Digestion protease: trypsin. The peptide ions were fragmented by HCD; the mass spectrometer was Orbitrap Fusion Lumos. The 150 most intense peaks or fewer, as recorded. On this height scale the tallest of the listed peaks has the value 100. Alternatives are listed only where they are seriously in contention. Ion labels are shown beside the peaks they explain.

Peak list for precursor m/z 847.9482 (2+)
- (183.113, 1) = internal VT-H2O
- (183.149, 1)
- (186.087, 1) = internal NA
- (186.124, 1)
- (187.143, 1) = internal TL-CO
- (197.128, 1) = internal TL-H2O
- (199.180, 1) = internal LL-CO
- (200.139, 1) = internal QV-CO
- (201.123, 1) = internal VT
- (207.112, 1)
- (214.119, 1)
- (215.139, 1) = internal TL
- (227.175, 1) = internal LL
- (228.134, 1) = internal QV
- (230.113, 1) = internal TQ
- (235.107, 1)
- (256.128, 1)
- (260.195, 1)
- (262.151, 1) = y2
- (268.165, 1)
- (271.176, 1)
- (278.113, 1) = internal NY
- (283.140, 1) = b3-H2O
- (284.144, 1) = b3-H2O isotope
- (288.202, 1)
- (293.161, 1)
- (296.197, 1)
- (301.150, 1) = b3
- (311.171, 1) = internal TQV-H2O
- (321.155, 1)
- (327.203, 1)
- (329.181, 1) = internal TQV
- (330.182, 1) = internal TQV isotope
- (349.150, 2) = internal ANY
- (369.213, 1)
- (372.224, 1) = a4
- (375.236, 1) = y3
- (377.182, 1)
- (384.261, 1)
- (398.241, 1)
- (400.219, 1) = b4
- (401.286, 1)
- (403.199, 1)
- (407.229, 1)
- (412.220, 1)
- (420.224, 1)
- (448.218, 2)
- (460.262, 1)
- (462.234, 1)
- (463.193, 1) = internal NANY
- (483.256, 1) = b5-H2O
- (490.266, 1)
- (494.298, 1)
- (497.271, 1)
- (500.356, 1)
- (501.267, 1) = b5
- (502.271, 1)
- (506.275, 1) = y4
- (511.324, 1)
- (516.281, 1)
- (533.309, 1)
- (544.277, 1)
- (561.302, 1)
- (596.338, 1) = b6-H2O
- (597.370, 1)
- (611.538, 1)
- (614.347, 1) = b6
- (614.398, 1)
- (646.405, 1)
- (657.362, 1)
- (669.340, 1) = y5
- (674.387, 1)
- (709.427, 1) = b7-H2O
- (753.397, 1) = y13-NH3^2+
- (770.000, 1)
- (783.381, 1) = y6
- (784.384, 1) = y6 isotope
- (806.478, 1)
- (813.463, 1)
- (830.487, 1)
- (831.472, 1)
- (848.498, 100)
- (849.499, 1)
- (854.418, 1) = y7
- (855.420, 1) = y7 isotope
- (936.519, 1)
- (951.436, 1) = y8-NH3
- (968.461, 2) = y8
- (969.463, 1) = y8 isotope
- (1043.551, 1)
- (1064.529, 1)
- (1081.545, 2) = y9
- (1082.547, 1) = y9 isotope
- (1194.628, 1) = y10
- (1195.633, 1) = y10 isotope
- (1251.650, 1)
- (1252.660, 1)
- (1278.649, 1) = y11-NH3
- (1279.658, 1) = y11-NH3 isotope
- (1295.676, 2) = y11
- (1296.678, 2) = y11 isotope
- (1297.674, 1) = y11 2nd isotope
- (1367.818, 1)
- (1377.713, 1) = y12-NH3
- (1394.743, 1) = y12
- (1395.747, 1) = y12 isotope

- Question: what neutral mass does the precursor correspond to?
  1693.882 Da, obtained as 2 × (m/z − 1.00728).

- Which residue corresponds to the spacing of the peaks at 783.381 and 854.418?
  The gap equals 71.037 and corresponds to alanine (A), which has a residue mass of 71.037.

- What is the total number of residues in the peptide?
  A total of 15 residues.

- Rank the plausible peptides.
  ATQVTLLNANYMLSR
P(correct): 0.99

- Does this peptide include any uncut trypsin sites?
  Count: 0.

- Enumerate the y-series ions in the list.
  y2, y3, y4, y5, y6, y7, y8, y9, y10, y11 and y12.

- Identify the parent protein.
  Glycine cleavage system P protein (CTHT_0010930, G0S0R1, Chaetomium thermophilum), residues 894 to 908.